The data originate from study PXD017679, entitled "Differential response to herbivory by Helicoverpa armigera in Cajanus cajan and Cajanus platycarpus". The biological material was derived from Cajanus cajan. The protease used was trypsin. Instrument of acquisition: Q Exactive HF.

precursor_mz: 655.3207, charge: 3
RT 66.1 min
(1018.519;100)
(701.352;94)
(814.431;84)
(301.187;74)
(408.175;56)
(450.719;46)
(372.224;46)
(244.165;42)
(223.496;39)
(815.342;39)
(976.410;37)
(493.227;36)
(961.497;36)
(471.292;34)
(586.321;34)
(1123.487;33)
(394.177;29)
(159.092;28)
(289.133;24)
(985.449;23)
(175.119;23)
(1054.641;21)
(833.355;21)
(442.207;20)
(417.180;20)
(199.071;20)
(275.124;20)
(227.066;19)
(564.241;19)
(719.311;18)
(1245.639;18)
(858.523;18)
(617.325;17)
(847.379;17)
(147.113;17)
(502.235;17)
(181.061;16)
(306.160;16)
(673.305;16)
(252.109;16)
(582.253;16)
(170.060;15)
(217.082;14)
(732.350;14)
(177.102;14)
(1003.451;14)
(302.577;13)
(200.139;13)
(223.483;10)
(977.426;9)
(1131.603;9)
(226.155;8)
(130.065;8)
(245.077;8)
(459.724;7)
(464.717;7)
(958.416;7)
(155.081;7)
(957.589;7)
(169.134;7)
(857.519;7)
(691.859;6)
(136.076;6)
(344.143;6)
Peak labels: y1 at 147.113; y2 at 244.165; y3 at 301.187; y4 at 372.224; y5 at 471.292; y6 at 586.321; y7 at 701.352; y8 at 814.431; y9 at 961.497; y10 at 1018.519; y11 at 1131.603; y12 at 1245.639; y13^2 at 691.859; b2 at 245.077; b5 at 582.253; b6 at 719.311; b7 at 833.355; b7^2 at 417.180; b9 at 1003.451; b9^2 at 502.235; y2-H2O at 226.155; b2-H2O at 227.066; b5-H2O at 564.241; b7-H2O at 815.342; b7-H2O^2 at 408.175; b8-H2O^2 at 464.717; b9-H2O at 985.449; b9-H2O^2 at 493.227; a2 at 217.082; int. GP at 155.081; int. HN at 252.109; int. HH at 275.124; int. LDD at 344.143
Interpretation: EDTVHHNIGFLDDVAGPK, 99%
Formula: C86H130N24O29
Calculated monoisotopic mass: 1962.9436 Da
Mass error: -1.7 ppm
Intensity explained: 64%
Bonds covered: 14 of 17
Protein: Phosphate transporter (KK1_028915, A0A151S3J0)
Taxon: Cajanus cajan
Measured neutral mass: 1962.940 Da